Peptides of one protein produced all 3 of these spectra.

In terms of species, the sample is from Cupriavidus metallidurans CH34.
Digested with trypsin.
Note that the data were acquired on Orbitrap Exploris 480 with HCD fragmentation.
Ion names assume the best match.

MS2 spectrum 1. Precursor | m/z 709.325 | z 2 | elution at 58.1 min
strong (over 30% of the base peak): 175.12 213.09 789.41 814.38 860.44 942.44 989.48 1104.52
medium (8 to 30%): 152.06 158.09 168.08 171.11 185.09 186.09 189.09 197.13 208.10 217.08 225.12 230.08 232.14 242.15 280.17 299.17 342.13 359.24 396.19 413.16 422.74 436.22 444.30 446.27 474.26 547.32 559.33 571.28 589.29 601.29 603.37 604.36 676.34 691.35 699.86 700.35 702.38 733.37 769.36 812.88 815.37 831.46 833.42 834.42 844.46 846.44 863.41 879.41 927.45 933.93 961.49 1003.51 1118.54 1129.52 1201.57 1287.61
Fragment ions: 175.12: y1, 789.41: y7, 1104.52: y10, 860.44: y8, 989.48: y9, 1201.57: y11, 189.09: a2, 342.13: internal-EPD, 571.28: y5-H2O, 359.24: y3, 474.26: y4, 601.29: y11++, 158.09: y1-NH3, 413.16: internal-PDEA, 589.29: y5, 217.08: b2, 702.38: y6
Candidates:
  SEPDEASIDDLAR (99%)
Another precursor seems to contribute: IGREDQDLMALR (2+), giving 171.11: b2, 603.37: y5, 846.44: y7, 927.45: b8, 1129.52: b10

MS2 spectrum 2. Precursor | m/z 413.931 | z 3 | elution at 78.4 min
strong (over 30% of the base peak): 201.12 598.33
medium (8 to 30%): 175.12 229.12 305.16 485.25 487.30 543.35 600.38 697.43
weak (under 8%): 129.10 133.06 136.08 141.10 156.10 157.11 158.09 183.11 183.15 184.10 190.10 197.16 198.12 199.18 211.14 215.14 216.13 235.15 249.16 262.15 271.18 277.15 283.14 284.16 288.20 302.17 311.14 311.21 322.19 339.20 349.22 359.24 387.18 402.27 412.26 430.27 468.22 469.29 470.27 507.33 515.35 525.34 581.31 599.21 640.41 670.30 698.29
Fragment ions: 175.12: y1, 487.30: y4, 697.43: y6, 543.35: b5, 600.38: y5, 359.24: y3, 430.27: b4, 158.09: y1-NH3, 470.27: y4-NH3, 515.35: a5, 349.22: y6++, 525.34: b5-H2O, 271.18: y2-NH3, 412.26: b4-H2O, 402.27: a4, 339.20: internal-PLQ, 216.13: b2, 198.12: b2-H2O, 288.20: y2, 640.41: b6, 302.17: internal-STL, 157.11: y1-H2O
Candidates:
  KSTLIPLQALR (99%)

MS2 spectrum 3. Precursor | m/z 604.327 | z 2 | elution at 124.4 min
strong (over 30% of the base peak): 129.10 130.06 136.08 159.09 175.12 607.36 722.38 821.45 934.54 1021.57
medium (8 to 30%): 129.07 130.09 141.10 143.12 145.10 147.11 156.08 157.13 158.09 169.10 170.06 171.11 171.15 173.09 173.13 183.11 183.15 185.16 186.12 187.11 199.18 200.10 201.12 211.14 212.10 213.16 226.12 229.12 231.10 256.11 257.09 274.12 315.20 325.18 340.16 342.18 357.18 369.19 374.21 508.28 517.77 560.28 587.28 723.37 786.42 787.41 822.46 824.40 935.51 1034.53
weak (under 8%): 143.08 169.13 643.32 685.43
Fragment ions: 159.09: imm(W), 175.12: y1, 722.38: y6, 1021.57: y9, 821.45: y7, 934.54: y8, 607.36: y5, 256.11: b2-H2O, 508.28: y4, 369.19: b3-H2O, 274.12: b2, 158.09: y1-NH3
Candidates:
  WSLVDVSFVR (99%)

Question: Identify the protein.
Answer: EVE domain-containing protein (Rmet_2792, Q1LJL1).

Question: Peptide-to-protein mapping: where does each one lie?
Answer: SEPDEASIDDLAR (16-28), WSLVDVSFVR (103-112), KSTLIPLQALR (113-123).

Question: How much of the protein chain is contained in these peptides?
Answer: The protein has 159 residues and they cover 34 of them (21%).